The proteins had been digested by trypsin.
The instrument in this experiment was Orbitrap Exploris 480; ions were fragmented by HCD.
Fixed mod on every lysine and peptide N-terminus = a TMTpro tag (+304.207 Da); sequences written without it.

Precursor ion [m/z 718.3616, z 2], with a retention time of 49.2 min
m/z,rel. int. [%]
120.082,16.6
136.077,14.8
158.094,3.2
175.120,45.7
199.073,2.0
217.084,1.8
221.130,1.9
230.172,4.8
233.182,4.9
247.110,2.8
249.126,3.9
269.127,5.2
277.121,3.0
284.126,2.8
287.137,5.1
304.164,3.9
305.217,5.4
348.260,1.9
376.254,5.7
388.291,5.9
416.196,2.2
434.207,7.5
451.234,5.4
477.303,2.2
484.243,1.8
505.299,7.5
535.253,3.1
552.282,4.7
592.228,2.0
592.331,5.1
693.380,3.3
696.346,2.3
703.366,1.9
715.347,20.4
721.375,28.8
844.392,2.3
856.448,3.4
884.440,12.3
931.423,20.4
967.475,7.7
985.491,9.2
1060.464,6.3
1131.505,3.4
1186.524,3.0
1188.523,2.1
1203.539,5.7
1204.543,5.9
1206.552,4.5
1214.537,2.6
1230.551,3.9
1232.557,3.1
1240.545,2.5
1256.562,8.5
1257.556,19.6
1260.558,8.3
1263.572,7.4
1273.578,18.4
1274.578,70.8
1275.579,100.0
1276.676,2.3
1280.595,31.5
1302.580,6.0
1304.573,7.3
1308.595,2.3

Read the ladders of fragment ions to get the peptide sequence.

From precursor m/z 718.3616 and charge 2+, the neutral mass comes to 1434.709 Da.

y-ion ladder, read starting at the C-terminus, from H2O plus a proton (19.018):
y1 175.120: +156.102 = R
y2 304.164: +129.044 = E
y3 451.234: +147.070 = F
y4 552.282: +101.048 = T
y5 715.347: +163.065 = Y
y6 844.392: +129.045 = E
y7 931.423: +87.031 = S
y8 1060.464: +129.041 = E
Step from the final y ion to the whole peptide (MH+): 375.25 = A with the terminal +304.21

b series | from N-terminus | start H+ (1.007):
b1 376.254: +375.247 = A with the terminal +304.21
b2 505.299: +129.045 = E
b3 592.331: +87.032 = S
b4 721.375: +129.044 = E
b5 884.440: +163.065 = Y
b6 985.491: +101.051 = T
Difference between MH+ less water and the last b ion: 432.21 = an unresolved gap

The match is AESEYTFER (calculated mass 1434.695 Da).

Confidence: 99%
Peak identities: 120.082 -> immonium F; 136.077 -> immonium Y; 158.094 -> y1-NH3; 175.120 -> y1; 287.137 -> y2-NH3; 304.164 -> y2; 305.217 -> tag ion; 348.260 -> a1; 376.254 -> b1; 434.207 -> y3-NH3; 451.234 -> y3; 477.303 -> a2; 505.299 -> b2; 535.253 -> y4-NH3; 552.282 -> y4; 592.331 -> b3; 693.380 -> a4; 703.366 -> b4-H2O; 715.347 -> y5; 721.375 -> b4; 844.392 -> y6; 856.448 -> a5; 884.440 -> b5; 931.423 -> y7; 967.475 -> b6-H2O; 985.491 -> b6; 1060.464 -> y8